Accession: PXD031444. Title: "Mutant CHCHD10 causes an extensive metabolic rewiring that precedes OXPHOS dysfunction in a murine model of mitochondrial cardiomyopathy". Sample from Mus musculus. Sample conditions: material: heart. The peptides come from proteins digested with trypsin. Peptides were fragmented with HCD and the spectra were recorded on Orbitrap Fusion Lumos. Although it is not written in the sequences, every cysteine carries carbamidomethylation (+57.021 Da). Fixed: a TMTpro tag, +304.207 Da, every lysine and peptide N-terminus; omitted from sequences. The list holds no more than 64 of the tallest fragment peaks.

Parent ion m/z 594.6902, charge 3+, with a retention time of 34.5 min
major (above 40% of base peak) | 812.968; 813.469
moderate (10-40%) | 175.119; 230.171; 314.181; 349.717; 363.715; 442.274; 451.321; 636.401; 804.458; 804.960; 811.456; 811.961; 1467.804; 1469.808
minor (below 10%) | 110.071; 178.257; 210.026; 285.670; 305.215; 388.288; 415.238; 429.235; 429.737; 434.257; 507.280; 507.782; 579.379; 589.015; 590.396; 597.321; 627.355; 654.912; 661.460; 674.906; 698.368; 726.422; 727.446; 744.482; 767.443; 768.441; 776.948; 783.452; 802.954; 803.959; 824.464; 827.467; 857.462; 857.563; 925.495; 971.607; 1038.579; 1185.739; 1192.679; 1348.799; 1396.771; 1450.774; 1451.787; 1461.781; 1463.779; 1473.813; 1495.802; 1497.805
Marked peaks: {"175.119": "y1", "744.482": "y3", "857.563": "y4", "971.607": "y5", "1185.739": "y7", "1348.799": "y8", "674.906": "y8(2+)", "434.257": "b1", "597.321": "b2", "698.368": "b3", "811.456": "b4", "925.495": "b5", "1038.579": "b6", "590.396": "y2-NH3", "783.452": "a4", "589.015": "parent-NH3(3+)", "110.071": "imm. H", "305.215": "intact tag"}
Candidate peptides:
  EYTINIHKR 99%
Mods: only the fixed ones | Formula: C68[13C]14H134N18[15N]4O21 | Calculated monoisotopic mass: 1781.0445 Da | Precursor mass error: +2.4 ppm | Matched intensity: 17% | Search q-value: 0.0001 | Protein: Large ribosomal subunit protein eL31 (Rpl31, P62900) | Protein's organism: Mus musculus